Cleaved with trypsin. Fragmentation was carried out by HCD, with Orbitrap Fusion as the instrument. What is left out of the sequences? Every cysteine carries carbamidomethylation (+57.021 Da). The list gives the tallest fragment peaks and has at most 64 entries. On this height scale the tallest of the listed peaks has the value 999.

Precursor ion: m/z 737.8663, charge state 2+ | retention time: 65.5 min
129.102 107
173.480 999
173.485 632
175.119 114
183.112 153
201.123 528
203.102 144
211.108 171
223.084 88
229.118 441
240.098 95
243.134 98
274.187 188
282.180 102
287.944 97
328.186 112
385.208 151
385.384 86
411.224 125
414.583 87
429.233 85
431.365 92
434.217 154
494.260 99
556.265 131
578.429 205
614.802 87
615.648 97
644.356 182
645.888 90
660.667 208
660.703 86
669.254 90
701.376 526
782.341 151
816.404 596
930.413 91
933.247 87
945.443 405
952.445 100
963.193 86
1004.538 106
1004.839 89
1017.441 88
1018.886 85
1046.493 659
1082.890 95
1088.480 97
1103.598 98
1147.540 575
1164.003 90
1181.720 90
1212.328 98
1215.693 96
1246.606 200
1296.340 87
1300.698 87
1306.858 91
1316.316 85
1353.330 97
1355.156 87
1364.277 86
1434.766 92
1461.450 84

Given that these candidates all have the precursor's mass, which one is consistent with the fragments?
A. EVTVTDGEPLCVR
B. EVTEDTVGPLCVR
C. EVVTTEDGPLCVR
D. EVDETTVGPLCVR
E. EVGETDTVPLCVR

Answer: C

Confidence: high
Peak assignments: 175.12 is y1 | 201.12 is a2 | 203.10 is int. TT | 211.11 is b2-H2O | 229.12 is b2 | 274.19 is y2 | 328.19 is b3 | 411.22 is b4-H2O | 429.23 is b4 | 434.22 is y3 | 614.80 is y11-H2O(2+) | 644.36 is y5 | 701.38 is y6 | 816.40 is y7 | 945.44 is y8 | 1046.49 is y9 | 1147.54 is y10 | 1246.61 is y11